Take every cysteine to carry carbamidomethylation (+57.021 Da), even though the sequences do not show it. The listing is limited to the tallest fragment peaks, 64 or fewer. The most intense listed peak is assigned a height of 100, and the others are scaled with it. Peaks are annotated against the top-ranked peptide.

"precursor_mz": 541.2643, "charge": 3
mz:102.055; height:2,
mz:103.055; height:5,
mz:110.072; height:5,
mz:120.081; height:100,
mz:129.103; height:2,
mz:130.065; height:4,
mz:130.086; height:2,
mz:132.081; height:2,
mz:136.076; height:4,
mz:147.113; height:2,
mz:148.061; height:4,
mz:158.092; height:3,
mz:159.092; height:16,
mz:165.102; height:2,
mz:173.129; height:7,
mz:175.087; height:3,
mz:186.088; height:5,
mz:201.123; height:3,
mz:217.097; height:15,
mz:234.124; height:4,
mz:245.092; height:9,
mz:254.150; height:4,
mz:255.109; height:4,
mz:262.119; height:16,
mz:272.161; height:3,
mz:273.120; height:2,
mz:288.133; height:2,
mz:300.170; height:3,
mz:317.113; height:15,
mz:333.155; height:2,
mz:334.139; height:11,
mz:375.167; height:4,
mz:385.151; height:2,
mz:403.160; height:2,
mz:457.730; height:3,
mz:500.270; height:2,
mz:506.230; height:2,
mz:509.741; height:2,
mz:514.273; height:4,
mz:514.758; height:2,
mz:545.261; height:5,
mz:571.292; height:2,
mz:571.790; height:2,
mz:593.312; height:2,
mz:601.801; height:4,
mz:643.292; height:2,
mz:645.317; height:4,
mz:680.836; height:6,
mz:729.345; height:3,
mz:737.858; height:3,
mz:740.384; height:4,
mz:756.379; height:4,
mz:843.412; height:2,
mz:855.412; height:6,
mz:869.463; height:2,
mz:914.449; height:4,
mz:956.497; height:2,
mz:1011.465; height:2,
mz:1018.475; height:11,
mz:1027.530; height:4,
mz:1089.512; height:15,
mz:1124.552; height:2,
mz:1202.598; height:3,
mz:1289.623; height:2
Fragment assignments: y1 +E (148.061) | y2 +W (334.139) | y5 +RHL (740.384) | y6 +D (855.412) | y7 +Y (1018.475) | y7^2+ (509.741) | y8 +A (1089.512) | y8^2+ (545.261) | y9 +I (1202.598) | y9^2+ (601.801) | y10 +S (1289.623) | y10^2+ (645.317) | y11^2+ +A (680.836) | b2 +FN (262.119) | b3 +A (333.155) | b2-NH3 (245.092) | b4-NH3 (403.160) | b12-NH3^2+ (729.345) | a2 (234.124) | internal NA-CO (158.092) | internal SI-CO (173.129) | internal NA (186.088) | internal SI (201.123) | internal ASI-H2O (254.150) | internal NAS-H2O (255.109) | internal ASI (272.161) | internal NAS (273.120) | internal LW (300.170) | imm. E (102.055) | imm. H (110.072) | imm. F (120.081) | imm. Y (136.076) | imm. W (159.092)
Top candidate: FNASIAYDRHLWE
Confidence in the match: 0.99
PTMs: none; Molecular formula: C75H104N20O21; Calculated monoisotopic mass: 1620.7685 Da; Precursor mass error: +1.6 ppm; Intensity explained: 73%; Species: Homo sapiens; Order taken from the database: F1-N2, R9-L11

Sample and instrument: The sample originates from Homo sapiens. Sample conditions: method: Q Exactive, LC-MS/MS. Acquired with HCD fragmentation.